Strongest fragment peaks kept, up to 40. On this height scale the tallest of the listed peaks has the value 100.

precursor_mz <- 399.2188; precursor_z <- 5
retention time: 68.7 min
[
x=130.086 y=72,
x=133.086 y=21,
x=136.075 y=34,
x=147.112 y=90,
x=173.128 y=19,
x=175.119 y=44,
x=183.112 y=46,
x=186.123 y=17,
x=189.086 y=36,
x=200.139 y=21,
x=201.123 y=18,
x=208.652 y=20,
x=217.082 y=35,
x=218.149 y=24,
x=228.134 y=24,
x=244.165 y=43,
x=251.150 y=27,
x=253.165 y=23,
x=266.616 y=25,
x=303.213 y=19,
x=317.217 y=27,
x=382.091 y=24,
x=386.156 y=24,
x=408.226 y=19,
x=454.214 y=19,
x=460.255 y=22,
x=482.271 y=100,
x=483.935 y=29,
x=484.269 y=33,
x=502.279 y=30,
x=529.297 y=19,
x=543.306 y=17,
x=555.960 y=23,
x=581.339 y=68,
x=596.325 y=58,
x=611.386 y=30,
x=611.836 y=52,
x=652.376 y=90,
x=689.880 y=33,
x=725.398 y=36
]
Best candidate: VQVSEAGVHRPHVGGIHGR
P(correct): 90%
PTMs: none
Share of listed intensity explained: 29%
Bonds covered: 8 of 18
Source protein: E3 ubiquitin-protein ligase UHRF2 (Uhrf2, Q7TMI3)
Position in protein: 464-482
Taxon: Mus musculus
Fragment assignments: 175.119 -> y1 | 200.139 -> a2 | 228.134 -> b2 | 408.226 -> y11+++ | 460.255 -> y13+++ | 483.935 -> y14+++ | 484.269 -> y14+++ M+1 | 543.306 -> y10++ | 555.960 -> y16+++ | 596.325 -> y6 | 611.836 -> y11++ | 689.880 -> y13++ | 725.398 -> y14++

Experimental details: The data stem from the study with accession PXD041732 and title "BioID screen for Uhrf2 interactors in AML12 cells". The specimen is from Mus musculus. The sample: strain: AML12; material: hepatocyte cell line cells; genotype: doxycycline-inducible Uhrf2-BioID; treatment: doxycycline + MG-132; dose: doxycycline 10 ug/ml, MG-132 5 uM; medium: DMEM, 10% FBS, 1% penicillin/streptomycin, 50 uM biotin; extract: streptavidin pull-down of biotinylated proteins. For digestion, trypsin was used. The data come from Q Exactive HF.